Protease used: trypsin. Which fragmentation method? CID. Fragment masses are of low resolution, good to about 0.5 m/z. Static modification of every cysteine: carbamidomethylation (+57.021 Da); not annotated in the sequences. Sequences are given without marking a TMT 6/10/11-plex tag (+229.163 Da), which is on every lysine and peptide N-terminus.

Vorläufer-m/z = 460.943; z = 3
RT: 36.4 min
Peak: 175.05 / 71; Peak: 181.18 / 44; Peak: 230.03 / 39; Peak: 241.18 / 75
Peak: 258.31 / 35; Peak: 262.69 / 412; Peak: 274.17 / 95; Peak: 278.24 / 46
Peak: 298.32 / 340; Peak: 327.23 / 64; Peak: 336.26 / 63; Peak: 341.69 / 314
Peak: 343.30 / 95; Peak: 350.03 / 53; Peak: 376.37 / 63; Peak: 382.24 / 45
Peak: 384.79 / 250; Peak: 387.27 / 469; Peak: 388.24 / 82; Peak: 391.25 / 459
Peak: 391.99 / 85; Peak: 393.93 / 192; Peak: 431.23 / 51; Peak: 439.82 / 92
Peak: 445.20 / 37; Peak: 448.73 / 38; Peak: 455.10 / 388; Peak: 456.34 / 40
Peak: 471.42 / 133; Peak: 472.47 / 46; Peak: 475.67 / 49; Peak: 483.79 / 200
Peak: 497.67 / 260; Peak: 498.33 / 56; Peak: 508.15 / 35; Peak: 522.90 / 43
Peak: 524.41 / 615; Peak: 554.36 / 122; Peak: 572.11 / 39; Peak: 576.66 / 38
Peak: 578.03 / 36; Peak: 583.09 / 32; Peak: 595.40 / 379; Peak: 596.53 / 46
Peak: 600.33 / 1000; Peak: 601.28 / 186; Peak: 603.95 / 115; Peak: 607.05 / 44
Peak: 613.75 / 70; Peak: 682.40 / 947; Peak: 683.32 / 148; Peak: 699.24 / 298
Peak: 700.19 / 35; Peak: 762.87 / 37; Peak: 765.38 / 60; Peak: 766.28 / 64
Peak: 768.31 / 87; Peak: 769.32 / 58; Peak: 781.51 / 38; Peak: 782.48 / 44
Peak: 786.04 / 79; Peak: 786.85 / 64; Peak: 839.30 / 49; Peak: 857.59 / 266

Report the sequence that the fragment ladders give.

The neutral mass is 1379.807 Da for the 3+ precursor at m/z 460.943.

From the C-terminus, the y series, with water plus one proton (19.018) as its origin:
y1 175.05: +156.03 = R
y2 274.17: +99.12 = V
y3 387.27: +113.10 = L/I
y4 524.41: +137.14 = H
y5 595.40: +70.99 = A
y6 682.40: +87.00 = S
y7 781.51: +99.11 = V
Remainder from the last y ion to MH+: 599.30 = residues not identified by this step

Take a proton (1.007) as the start and read the b series from the N-terminus:
b1 343.30: +342.29 = L/I with the terminal +229.16
b2 471.42: +128.12 = Q
b3 600.33: +128.91 = E
b 857.59: +257.26 = possibly A + W, or C(+57.02) + P, or E + Q, or R + T (order not shown)

This spectrum was matched to LQEVSAHLVR, which has a computed mass of 1379.809 Da. The mass differences alone cannot distinguish L from I.

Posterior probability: 0.99
Labelled peaks:
175.05 → y1+
262.69 → y4++
274.17 → y2+
298.32 → y5++
341.69 → y6++
343.30 → b1+
384.79 → b5-H2O++
387.27 → y3+
388.24 → y3+ 13C
391.25 → y7++
393.93 → b5++
455.10 → precursor-H2O+++
471.42 → b2+
472.47 → b2+ 13C
497.67 → b7++
524.41 → y4+
554.36 → b8++
595.40 → y5+
596.53 → y5+ 13C
600.33 → b3+
601.28 → b3+ 13C
603.95 → b9++
682.40 → y6+
683.32 → y6+ 13C
781.51 → y7+
857.59 → b6+